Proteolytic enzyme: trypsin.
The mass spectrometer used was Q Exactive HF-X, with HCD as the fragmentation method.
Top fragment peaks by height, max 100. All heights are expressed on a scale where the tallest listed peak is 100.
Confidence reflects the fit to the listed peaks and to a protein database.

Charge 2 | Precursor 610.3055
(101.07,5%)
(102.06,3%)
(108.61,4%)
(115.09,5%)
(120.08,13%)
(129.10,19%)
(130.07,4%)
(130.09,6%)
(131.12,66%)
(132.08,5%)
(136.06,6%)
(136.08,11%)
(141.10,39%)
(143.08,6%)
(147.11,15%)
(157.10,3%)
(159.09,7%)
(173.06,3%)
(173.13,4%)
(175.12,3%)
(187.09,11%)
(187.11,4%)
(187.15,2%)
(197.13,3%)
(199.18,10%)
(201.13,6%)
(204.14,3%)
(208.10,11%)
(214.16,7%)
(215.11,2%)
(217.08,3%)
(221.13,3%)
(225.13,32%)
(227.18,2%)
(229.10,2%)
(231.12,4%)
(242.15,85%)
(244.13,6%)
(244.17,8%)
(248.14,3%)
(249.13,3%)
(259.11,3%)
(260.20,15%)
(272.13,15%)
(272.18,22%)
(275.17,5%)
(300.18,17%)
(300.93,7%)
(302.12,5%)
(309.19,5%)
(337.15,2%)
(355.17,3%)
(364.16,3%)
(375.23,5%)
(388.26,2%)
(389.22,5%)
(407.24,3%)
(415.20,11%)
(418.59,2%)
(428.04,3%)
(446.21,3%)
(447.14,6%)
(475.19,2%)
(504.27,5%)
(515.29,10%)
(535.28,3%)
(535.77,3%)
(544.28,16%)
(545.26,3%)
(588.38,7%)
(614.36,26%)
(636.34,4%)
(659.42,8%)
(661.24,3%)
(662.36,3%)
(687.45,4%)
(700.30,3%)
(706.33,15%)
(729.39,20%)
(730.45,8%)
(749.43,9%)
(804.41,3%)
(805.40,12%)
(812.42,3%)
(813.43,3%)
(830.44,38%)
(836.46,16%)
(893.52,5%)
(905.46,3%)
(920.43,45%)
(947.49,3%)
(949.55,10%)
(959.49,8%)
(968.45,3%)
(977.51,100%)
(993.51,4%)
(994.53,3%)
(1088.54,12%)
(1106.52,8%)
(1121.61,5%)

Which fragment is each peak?
* 147.11 = y1 +K
* 260.20 = y2 +L
* 375.23 = y3 +D
* 504.27 = y4 +E
* 706.33 = y6 +SD
* 805.40 = y7 +V
* 920.43 = y8 +D
* 1106.52 = y9 +W
* 300.18 = b2 +LW
* 415.20 = b3 +D
* 129.10 = y1-H2O
* 130.09 = y1-NH3
* 272.18 = a2
* 102.06 = imm E
* 159.09 = imm W

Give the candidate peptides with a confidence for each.
  LWDVSDEDLK - secure
Another precursor seems to contribute: DGVISLTQYPK [z=2] - b2 173.06, y2 244.17, b3 272.13, y3 407.24, y5 636.34, y6 749.43, y7 836.46, y8 949.55, b9 977.51